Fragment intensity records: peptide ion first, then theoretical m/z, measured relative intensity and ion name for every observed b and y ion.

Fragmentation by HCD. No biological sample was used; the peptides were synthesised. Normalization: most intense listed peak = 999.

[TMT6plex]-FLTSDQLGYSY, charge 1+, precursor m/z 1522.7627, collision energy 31
```
793.43 999 [b5]
921.49 709 [b6]
1091.59 410 [b8]
1034.57 360 [b7]
490.32 290 [b2]
377.24 280 [b1]
591.37 240 [b3]
1254.66 190 [b9]
678.40 120 [b4]
1341.69 80 [b10]
432.18 10 [y3]
```

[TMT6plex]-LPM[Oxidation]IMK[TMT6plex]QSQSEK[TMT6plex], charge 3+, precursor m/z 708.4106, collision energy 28
```
343.25 999 [b1]
890.99 303 [y11++]
376.28 272 [y1]
807.44 212 [y5]
712.40 151 [y8++]
935.50 151 [y6]
592.35 136 [y3]
768.94 136 [y9++]
646.88 121 [y7++]
720.41 106 [y4]
505.32 61 [y2]
842.46 61 [y10++]
658.90 45 [b7++]
1292.76 45 [y7]
1747.95 45 [b11]
440.31 30 [b2]
587.34 30 [b3]
700.43 30 [b4]
809.96 30 [b10++]
831.47 30 [b5]
874.48 30 [b11++]
1423.80 30 [y8]
594.87 15 [b6++]
```

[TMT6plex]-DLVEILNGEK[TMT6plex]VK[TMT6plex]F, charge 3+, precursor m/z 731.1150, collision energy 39
```
345.20 999 [b1]
686.39 779 [b4]
458.28 629 [b2]
557.35 400 [b3]
799.48 330 [b5]
523.34 300 [y2]
622.41 160 [y3]
696.93 160 [y8++]
583.37 140 [y6++]
912.56 130 [b6]
490.34 110 [y4++]
640.39 110 [y7++]
818.00 110 [y10++]
835.00 110 [b11++]
785.47 90 [b10++]
924.07 80 [y12++]
1279.78 80 [y7]
753.48 70 [y9++]
867.53 70 [y11++]
1212.67 70 [b9]
166.09 60 [y1]
979.67 50 [y4]
```

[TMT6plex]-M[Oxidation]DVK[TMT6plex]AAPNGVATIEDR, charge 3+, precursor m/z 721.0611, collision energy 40
```
175.12 999 [y1]
860.45 729 [y8]
290.15 500 [y2]
1071.54 430 [y10]
704.36 190 [y6]
835.48 170 [y14++]
1142.58 140 [y11]
1213.62 140 [y12]
545.82 130 [b6++]
510.30 90 [b5++]
892.99 90 [y15++]
633.32 80 [y5]
679.88 80 [b9++]
974.49 80 [y9]
532.27 70 [y4]
419.19 60 [y3]
492.23 60 [b2]
785.94 60 [y13++]
803.43 50 [y7]
474.78 40 [b4++]
651.37 30 [b8++]
764.93 30 [b11++]
1784.97 30 [y15]
377.21 20 [b1]
591.30 20 [b3]
402.22 10 [y7++]
815.46 10 [b12++]
936.52 10 [b14++]
1019.60 10 [b5]
1090.63 10 [b6]
```

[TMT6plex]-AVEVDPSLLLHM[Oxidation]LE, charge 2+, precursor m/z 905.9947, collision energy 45
```
743.41 999 [b5]
529.32 500 [b3]
301.21 340 [b1]
927.50 250 [b7]
628.39 230 [b4]
400.28 210 [b2]
1040.58 120 [b8]
1153.67 60 [b9]
148.06 30 [y1]
840.47 30 [b6]
408.18 10 [y3]
1266.75 10 [b10]
```

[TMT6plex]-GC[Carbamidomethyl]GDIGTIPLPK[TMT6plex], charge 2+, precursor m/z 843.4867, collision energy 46
```
619.27 999 [b4]
473.33 819 [y2]
789.38 270 [b6]
376.28 210 [y1]
890.42 190 [b7]
732.35 130 [b5]
287.19 120 [b1]
447.22 100 [b2]
504.24 70 [b3]
683.47 60 [y4]
586.41 40 [y3]
1003.51 30 [b8]
```

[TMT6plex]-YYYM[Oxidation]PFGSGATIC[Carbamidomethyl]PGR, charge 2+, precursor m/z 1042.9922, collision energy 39
```
393.23 999 [b1]
556.30 769 [b2]
719.36 659 [b3]
1219.59 450 [y12]
329.19 300 [y3]
175.12 220 [y1]
489.22 160 [y4]
975.47 150 [y10]
831.41 140 [y8]
602.31 130 [y5]
866.40 110 [b4]
1122.54 80 [y11]
703.36 70 [y6]
918.45 70 [y9]
774.39 60 [y7]
```

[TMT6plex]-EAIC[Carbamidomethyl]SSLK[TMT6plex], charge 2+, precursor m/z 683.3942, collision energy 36
```
430.25 999 [b2]
359.21 919 [b1]
823.45 899 [y5]
376.28 839 [y1]
543.33 699 [b3]
1007.58 649 [y7]
663.42 500 [y4]
936.54 430 [y6]
877.43 380 [b6]
576.39 360 [y3]
703.36 350 [b4]
790.40 300 [b5]
489.36 280 [y2]
990.51 280 [b7]
412.23 10 [y5++]
```